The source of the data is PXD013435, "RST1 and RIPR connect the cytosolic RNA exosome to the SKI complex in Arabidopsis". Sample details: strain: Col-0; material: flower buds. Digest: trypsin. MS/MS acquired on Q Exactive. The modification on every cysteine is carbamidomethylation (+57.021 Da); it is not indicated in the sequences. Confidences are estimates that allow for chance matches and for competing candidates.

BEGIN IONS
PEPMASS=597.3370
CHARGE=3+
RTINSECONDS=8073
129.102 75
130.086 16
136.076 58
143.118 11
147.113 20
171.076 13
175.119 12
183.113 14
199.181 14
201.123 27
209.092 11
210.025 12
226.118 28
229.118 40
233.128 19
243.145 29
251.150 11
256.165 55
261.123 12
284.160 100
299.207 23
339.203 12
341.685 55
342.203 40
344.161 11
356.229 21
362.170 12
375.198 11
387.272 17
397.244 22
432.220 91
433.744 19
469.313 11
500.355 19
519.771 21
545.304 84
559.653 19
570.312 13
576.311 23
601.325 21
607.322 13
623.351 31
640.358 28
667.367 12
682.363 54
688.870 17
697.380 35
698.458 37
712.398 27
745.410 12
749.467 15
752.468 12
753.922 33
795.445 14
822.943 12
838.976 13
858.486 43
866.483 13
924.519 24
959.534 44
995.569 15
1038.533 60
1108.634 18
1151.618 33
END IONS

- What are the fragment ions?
  y1 at 147.113, y4 at 375.198, y5 at 432.220, y6 at 545.304, y7 at 682.363, y7^2 at 341.685, y8 at 795.445, y9 at 866.483, y9^2 at 433.744, y11 at 1038.533, y11^2 at 519.771, y12 at 1151.618, y12^2 at 576.311, y13^2 at 640.358, y14^2 at 697.380, y15^2 at 753.922, y17^2 at 838.976, y17^3 at 559.653, b2 at 171.076, b3 at 284.160, b4 at 397.244, b7 at 752.468, b9 at 924.519, b11 at 1108.634, b12^2 at 623.351, y1-18 at 129.102, y1-17 at 130.086, y2-18 at 243.145, y14-17^2 at 688.870, y15-17^2 at 745.410, a3 at 256.165, int(LH) at 251.150, int(KIG) at 299.207, int(INK) at 356.229, int(LINK) at 469.313

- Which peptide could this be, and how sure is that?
  [Acetyl]-AGLINKIGDALHIGGGNK (confidence 99%)